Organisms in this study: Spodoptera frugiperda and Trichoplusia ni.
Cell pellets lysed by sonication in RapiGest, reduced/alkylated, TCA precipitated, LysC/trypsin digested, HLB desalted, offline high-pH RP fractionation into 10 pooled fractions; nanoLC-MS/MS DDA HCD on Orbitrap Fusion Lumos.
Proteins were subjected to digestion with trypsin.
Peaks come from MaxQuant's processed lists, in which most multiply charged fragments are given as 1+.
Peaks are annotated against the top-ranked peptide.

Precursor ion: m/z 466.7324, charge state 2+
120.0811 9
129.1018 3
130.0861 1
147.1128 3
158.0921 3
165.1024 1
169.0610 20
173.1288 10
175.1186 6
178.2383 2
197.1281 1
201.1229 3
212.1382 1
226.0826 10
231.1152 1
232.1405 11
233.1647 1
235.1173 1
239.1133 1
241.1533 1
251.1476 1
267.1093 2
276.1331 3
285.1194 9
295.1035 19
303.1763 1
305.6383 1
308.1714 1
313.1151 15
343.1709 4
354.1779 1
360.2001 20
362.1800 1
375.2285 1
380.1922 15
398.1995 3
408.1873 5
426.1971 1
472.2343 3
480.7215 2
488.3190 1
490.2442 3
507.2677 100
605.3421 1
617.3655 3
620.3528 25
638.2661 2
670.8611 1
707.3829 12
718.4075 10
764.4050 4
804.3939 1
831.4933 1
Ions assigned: y4 (507.2677), y5 (620.3528), y3 (360.2001), b2 (169.0610), b4-H2O (295.1035), b4 (313.1151), y6 (707.3829), y2 (232.1405), internal SI-CO (173.1288), b3 (226.0826), imm F (120.0811), a4 (285.1194), y1 (175.1186), b5-H2O (408.1873), y7 (764.4050), y3-NH3 (343.1709), internal SI (201.1229), y4-NH3 (490.2442), internal FQ (276.1331), y1-NH3 (158.0921), b5 (426.1971)
Possible peptides: {"AN[-17.0265]GSIFQGR": "75%", "another sequence or form": "25%"}